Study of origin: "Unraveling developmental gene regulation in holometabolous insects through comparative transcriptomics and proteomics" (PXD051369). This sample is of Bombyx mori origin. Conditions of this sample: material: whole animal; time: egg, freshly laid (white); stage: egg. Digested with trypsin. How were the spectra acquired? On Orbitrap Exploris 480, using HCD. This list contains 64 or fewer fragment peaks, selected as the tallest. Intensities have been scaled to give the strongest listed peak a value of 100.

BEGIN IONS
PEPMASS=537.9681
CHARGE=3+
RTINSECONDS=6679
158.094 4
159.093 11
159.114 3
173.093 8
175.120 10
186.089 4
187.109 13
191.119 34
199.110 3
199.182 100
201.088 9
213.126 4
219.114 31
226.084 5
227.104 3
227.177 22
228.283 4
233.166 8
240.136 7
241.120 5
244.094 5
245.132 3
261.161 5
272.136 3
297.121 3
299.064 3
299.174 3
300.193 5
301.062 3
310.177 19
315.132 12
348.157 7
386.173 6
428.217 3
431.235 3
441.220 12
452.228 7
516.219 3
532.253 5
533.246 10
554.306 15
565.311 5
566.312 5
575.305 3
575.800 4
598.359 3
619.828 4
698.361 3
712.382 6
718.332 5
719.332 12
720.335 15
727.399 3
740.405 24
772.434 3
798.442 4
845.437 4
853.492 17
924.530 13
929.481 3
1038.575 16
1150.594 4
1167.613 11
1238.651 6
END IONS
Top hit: LIFAENAIK[Carboxymethyl]LMYK
Posterior probability: 0.75
Fragment ions:
internal NA-CO: 158.094
internal AE-CO: 173.093
internal NA: 186.089
internal FA-CO: 191.119
a2: 199.182
internal AE: 201.088
internal FA: 219.114
internal EN-H2O: 226.084
b2: 227.177
internal IF-CO: 233.166
internal EN: 244.094
internal LM: 245.132
internal IF: 261.161
internal AEN-H2O: 297.121
internal NAI: 299.174
internal IK[Carboxymethyl]: 300.193
y2: 310.177
internal AEN: 315.132
internal FAE: 348.157
internal ENAI: 428.217
internal K[Carboxymethyl]LM: 431.235
y3: 441.220
y4: 554.306
y9-H2O++: 575.305
y9-NH3++: 575.800
y10++: 619.828
y5: 740.405
y6: 853.492
y7: 924.530
y8: 1038.575
y9-NH3: 1150.594
y9: 1167.613
y10: 1238.651